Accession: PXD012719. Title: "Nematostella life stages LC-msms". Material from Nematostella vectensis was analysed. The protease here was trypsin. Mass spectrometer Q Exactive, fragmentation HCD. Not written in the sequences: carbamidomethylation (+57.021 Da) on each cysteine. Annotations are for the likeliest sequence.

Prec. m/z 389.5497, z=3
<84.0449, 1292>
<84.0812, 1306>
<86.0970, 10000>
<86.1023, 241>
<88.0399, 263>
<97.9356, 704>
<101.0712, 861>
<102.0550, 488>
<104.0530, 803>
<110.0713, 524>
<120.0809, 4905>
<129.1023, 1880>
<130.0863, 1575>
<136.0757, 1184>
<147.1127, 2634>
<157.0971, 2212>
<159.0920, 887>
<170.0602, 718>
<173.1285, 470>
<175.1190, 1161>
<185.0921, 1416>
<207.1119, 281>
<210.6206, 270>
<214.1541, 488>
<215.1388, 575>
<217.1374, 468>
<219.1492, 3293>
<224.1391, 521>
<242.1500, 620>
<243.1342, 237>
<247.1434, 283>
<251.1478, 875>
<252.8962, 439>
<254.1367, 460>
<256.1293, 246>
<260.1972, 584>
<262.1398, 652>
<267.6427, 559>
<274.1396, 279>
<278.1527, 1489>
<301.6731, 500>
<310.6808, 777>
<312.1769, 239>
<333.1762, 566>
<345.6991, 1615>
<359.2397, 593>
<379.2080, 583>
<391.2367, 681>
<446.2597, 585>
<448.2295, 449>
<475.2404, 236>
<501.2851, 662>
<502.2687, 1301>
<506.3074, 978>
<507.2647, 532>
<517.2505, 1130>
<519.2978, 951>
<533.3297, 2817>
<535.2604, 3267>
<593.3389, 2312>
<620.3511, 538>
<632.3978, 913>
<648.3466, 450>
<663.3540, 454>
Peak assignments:
| m/z | ion |
|---|---|
| 147.1127 | y1 |
| 278.1527 | y2 |
| 391.2367 | y3 |
| 519.2978 | y4 |
| 448.2295 | b4 |
| 535.2604 | b5 |
| 648.3466 | b6 |
| 129.1023 | y1-H2O |
| 130.0863 | y1-NH3 |
| 501.2851 | y4-H2O |
| 502.2687 | y4-NH3 |
| 517.2505 | b5-H2O |
| 507.2647 | a5 |
| 620.3511 | a6 |
| 84.0449 | imm Q-NH3 |
| 84.0812 | imm K-NH3 |
| 86.0970 | imm L/I |
| 101.0712 | imm Q |
| 104.0530 | imm M |
| 136.0757 | imm Y |
Proposed sequence: ARGYSIQIMK, almost certain
Modified residues: none | Formula: C51H87N15O14S | Precursor error: -0.4 ppm | Explained intensity: 46% | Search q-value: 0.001 | From protein: 60S ribosomal protein L18a (NEMVEDRAFT_v1g163400, A7RW50) | Location: 119-128